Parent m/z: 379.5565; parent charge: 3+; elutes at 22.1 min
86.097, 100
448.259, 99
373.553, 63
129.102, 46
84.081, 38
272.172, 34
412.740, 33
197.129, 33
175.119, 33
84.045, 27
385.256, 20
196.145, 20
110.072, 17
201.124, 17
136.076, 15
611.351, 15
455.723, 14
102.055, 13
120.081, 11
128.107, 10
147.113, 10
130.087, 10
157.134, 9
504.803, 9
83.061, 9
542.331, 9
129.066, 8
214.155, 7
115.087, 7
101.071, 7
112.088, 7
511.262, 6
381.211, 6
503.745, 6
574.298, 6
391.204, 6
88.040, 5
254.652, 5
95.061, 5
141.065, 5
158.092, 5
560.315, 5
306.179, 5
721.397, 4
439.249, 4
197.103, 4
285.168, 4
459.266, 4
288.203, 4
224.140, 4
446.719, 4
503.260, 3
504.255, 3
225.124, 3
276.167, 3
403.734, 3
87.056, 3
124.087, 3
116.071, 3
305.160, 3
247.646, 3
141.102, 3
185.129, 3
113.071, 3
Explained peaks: 175.12 y1 +R, 288.20 y2 +L, 385.26 y3 +P, 611.35 y5 +PE, 306.18 y5^2+, 412.74 y7^2+ +GR, 448.26 y8^2+ +A, 504.80 y9^2+ +L, 158.09 y1-NH3, 403.73 y7-H2O^2+, 439.25 y8-H2O^2+, 224.14 b2-H2O, 225.12 b2-NH3, 254.65 b5-H2O^2+, 101.07 a1, 214.16 a2, 373.55 p-H2O^3+, 129.07 internal AG, 157.13 internal LA-CO, 185.13 internal LA, 285.17 internal AGR, 84.05 Imm-E-H2O, 86.10 Imm-L/I, 102.06 Imm-E, 112.09 Imm-R-NH3
Sequence: QLAGRPEPLR, probability 0.99
Modifications: none
Molecular formula: C49H85N17O14
Mass error: +1.3 ppm
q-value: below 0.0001
Source protein: Protein tweety homolog 3 (TTYH3, Q9C0H2)
Species: Homo sapiens
Order taken from the database: G4-R5, P6-E7

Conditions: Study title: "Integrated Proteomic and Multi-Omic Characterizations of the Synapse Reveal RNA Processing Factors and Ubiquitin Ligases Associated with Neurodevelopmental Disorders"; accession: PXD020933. The study covers Homo sapiens and Mus musculus. Experimental condition: strain: hiPSC-derived induced neurons; material: induced neurons; time: 3 weeks; extract: postsynaptic density fraction. Enzyme used for proteolysis: trypsin. Fragmentation was carried out by HCD, with Q Exactive as the instrument.